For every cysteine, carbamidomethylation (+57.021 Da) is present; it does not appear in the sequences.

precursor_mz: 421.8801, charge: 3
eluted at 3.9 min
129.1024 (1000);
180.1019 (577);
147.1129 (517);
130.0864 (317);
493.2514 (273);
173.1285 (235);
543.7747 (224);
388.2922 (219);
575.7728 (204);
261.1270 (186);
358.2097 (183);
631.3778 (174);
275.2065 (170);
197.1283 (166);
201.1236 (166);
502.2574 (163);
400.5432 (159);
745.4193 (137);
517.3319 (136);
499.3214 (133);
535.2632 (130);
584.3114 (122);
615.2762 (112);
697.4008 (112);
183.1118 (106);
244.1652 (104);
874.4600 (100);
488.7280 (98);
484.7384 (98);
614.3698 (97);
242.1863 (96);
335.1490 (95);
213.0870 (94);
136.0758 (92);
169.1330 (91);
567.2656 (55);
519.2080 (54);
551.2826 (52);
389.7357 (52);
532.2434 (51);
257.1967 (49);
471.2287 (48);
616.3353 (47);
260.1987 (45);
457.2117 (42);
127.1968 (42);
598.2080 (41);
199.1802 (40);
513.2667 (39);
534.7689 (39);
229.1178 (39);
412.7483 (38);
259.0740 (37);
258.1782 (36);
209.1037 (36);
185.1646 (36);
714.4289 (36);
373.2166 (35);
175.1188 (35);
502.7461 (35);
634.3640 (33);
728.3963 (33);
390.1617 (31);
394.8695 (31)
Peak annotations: 129.1024: y1-H2O; 130.0864: y1-NH3; 147.1129: y1; 197.1283: b2-CH4SO; 257.1967: y2-H2O; 258.1782: y2-NH3; 261.1270: b2; 275.2065: y2; 373.2166: y6²⁺; 388.2922: y3; 400.5432: prec-CH4SO³⁺; 493.2514: y8-H2O²⁺; 499.3214: y4-H2O; 502.2574: y8²⁺; 517.3319: y4; 519.2080: b4; 543.7747: y9-CH4SO²⁺; 567.2656: y9-NH3²⁺; 575.7728: y9²⁺; 631.3778: y5; 728.3963: y6-NH3; 745.4193: y6; 874.4600: y7
Candidates, best first:
#1 LM(+15.99)EENNELKK (confident)
PTMs: oxidation on M2
Calculated monoisotopic mass: 1262.6177 Da
Mass error: +0.6 ppm
Bond coverage: 9 of 9
Measured neutral mass: 1262.618 Da
Order not fixed by the main ion series: none

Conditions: The peptides result from digestion with trypsin. Ions fragmented via HCD.